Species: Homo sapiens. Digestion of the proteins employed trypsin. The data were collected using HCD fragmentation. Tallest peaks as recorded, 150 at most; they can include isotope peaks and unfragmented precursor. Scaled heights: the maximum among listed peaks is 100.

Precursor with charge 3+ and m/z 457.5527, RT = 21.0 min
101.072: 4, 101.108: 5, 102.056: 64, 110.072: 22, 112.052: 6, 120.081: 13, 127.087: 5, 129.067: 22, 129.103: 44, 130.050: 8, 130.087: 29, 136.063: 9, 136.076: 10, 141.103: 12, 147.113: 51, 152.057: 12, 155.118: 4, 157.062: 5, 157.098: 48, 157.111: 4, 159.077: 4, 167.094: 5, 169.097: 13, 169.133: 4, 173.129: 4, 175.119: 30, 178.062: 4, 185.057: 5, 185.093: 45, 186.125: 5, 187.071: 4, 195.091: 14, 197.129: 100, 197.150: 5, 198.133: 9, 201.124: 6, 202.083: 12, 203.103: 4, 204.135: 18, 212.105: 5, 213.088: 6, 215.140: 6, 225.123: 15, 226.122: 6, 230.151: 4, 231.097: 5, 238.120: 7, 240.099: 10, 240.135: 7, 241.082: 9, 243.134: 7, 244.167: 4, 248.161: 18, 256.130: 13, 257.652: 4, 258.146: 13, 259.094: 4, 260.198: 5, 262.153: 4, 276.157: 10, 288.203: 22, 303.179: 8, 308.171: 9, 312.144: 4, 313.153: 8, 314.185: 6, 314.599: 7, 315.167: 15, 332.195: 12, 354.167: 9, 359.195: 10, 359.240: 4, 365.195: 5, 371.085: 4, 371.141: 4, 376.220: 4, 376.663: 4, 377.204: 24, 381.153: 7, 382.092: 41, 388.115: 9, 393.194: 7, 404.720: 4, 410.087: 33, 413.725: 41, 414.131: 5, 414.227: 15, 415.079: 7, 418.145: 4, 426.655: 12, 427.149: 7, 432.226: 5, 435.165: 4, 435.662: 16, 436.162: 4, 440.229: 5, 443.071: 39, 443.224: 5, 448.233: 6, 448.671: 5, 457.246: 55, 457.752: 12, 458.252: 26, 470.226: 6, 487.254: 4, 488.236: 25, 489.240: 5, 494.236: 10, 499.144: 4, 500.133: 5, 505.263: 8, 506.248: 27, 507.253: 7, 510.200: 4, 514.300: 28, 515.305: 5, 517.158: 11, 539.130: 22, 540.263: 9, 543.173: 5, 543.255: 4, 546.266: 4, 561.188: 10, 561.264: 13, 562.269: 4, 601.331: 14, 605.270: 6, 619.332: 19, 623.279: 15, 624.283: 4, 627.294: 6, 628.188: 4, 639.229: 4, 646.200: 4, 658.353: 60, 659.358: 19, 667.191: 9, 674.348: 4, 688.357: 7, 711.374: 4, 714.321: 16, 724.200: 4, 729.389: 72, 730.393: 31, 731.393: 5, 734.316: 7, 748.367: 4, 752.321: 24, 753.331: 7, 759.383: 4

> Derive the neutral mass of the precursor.
The m/z less the proton mass (1.00728), all multiplied by 3, is 1369.636 Da.

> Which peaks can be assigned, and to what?
imm. K at 101.11, imm. E at 102.06, imm. H at 110.07, y1-H2O at 129.10, y1-NH3 at 130.09, y1 at 147.11, y2-H2O at 258.15, y2 at 276.16, b3 at 308.17, b6^2+ at 312.14, y3-H2O at 359.20, b4 at 365.20, b7^2+ at 376.66, y3 at 377.20, int(GHGE) at 381.15, y4-H2O at 488.24, y4-H2O isotope at 489.24, b5 at 494.24, y4 at 506.25, y4 isotope at 507.25, b6-H2O at 605.27, y5 at 619.33, b6 at 623.28, b6 isotope at 624.28, b7-H2O at 734.32, y6 at 748.37, b7 at 752.32, b7 isotope at 753.33

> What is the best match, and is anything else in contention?
  LGHGEEELETEK 99%
Likely interfering peptide: SPAGSPELR/2 at m/z 457.24, with y1 at 175.12, b2 at 185.09, b3 at 256.13, y2 at 288.20, b4 at 313.15, y4 at 514.30, y5 at 601.33, y6 at 658.35, y7 at 729.39